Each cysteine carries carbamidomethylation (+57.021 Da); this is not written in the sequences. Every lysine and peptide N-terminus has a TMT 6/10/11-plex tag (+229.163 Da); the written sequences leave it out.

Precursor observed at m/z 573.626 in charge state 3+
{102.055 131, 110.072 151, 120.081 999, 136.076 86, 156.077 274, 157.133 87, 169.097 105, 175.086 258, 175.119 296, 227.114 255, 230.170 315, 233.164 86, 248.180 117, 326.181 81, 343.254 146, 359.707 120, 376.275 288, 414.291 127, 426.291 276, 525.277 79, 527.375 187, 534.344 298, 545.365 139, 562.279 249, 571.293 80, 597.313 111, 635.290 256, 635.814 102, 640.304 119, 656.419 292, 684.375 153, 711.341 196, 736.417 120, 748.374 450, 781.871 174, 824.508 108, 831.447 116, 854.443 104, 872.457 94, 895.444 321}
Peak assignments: 156.08 (y1); 227.11 (y2); 326.18 (y3); 525.28 (y5); 640.30 (y6); 711.34 (y7); 635.29 (b3); 748.37 (b4); 895.44 (b5); 571.29 (b3-CH4SO); 684.38 (b4-CH4SO); 831.45 (b5-CH4SO); 102.06 (Imm-E); 110.07 (Imm-H); 120.08 (Imm-F); 230.17 (tag ion)
Candidates: {"M(ox)EELFLADAQVAH": "almost certain, 99%"}
Molecular formula: C73[13C]4H120N17[15N]O24S
Calculated mass: 1717.8548 Da
Cleavages seen: 9 of 12
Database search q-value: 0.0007
From protein: Serine hydroxymethyltransferase (glyA, A0ABX6NE86)
Protein positions: 1-13
Measured neutral mass: 1717.856 Da
Residues whose order the peaks leave open: M1-E3, A9-Q10

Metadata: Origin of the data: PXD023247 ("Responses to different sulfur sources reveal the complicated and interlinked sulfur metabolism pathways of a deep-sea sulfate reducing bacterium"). Sample from Oceanidesulfovibrio marinus. Conditions of this sample: run type: fraction series; strain: CS1; material: cells. Protein cleavage by trypsin. MS2 spectra: HCD, acquired on Q Exactive Plus.